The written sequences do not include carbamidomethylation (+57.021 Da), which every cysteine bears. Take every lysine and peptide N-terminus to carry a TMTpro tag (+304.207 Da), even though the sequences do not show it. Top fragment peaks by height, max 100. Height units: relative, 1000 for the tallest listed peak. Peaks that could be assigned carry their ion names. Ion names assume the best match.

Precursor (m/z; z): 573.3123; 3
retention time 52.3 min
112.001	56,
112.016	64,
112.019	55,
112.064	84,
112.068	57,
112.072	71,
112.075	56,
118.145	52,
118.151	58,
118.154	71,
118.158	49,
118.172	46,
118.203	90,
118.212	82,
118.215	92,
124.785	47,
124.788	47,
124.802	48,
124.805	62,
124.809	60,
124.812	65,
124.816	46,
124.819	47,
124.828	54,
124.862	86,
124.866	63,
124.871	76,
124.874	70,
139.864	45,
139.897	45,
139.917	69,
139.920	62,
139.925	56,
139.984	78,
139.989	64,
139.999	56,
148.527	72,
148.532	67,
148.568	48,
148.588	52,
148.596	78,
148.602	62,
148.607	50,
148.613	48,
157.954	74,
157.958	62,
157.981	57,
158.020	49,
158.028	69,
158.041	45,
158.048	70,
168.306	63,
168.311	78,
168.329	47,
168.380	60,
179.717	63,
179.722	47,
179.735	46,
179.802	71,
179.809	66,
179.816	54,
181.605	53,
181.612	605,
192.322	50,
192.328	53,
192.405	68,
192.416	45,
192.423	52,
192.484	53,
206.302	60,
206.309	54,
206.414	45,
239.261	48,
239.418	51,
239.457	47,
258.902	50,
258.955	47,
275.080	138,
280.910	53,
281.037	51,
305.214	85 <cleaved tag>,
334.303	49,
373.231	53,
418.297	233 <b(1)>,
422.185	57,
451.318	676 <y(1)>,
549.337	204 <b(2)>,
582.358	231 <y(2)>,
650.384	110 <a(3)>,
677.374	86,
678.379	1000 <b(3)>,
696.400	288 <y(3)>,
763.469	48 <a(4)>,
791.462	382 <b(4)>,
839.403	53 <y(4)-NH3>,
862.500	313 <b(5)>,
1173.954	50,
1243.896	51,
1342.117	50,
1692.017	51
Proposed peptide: LMELACNMK, 99%
PTMs: only the fixed ones
Calculated mass: 1716.9222 Da
Mass error: -4.1 ppm
Backbone bonds with an ion: 8 of 8
Protein match: Rab GTPase-activating protein 1 (RABGAP1, Q9Y3P9)
Position in protein: 800-808
Taxon: Homo sapiens
Precursor neutral mass: 1716.915 Da
Residues whose order the peaks leave open: none

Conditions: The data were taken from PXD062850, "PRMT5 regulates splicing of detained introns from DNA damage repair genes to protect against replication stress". The sample under study is from Homo sapiens. Conditions of this sample: material: Merkel cell carcinoma cells. The proteins had been digested by trypsin. The instrument in this experiment was Orbitrap Eclipse; ions were fragmented by HCD.